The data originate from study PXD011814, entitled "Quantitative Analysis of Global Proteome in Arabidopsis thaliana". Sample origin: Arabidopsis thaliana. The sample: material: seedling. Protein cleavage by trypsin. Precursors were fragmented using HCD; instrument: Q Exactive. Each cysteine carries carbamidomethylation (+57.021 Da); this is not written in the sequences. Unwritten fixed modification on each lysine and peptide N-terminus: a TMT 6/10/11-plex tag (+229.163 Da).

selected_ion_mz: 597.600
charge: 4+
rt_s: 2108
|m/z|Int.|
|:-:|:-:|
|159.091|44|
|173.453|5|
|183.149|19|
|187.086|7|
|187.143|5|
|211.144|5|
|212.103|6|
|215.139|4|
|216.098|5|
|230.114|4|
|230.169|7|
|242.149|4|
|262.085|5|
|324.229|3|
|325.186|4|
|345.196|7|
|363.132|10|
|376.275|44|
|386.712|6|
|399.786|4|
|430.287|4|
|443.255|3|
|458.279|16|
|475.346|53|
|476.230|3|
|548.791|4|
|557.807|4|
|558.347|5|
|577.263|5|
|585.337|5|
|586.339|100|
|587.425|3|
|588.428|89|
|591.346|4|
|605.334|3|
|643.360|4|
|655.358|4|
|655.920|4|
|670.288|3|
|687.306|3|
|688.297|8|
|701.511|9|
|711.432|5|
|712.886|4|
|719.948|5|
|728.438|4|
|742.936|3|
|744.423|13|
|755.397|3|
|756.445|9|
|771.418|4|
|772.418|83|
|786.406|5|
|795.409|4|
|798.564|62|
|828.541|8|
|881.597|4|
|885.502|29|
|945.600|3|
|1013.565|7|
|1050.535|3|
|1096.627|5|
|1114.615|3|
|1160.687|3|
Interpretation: DIQWLQTITNM(ox)PILVK
How sure: 0.99
Modified residues: oxidation on M11; Molecular formula: C104[13C]8H185N23[15N]2O29S; Explained intensity: 83%; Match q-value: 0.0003; Precursor neutral mass: 2386.371 Da; Residues whose order the peaks leave open: T9-N10
What each peak is: 376.275 (y1), 475.346 (y2), 588.428 (y3), 701.511 (y4), 798.564 (y5), 399.786 (y5^2), 945.600 (y6), 1160.687 (y8), 345.196 (b1), 458.279 (b2), 586.339 (b3), 772.418 (b4), 885.502 (b5), 1013.565 (b6), 1114.615 (b7), 881.597 (y6-CH4SO), 742.936 (y11-H2O^2), 755.397 (b4-NH3), 430.287 (a2), 558.347 (a3), 744.423 (a4), 183.149 (PI-CO internal), 187.143 (TI-CO internal), 211.144 (PI internal), 212.103 (QT-H2O internal), 215.139 (TI internal), 216.098 (TN internal), 230.114 (QT internal), 242.149 (IQ internal), 262.085 (NM(ox) internal), 324.229 (PIL internal), 363.132 (TNM(ox) internal), 159.091 (immonium W), 230.169 (tag ion)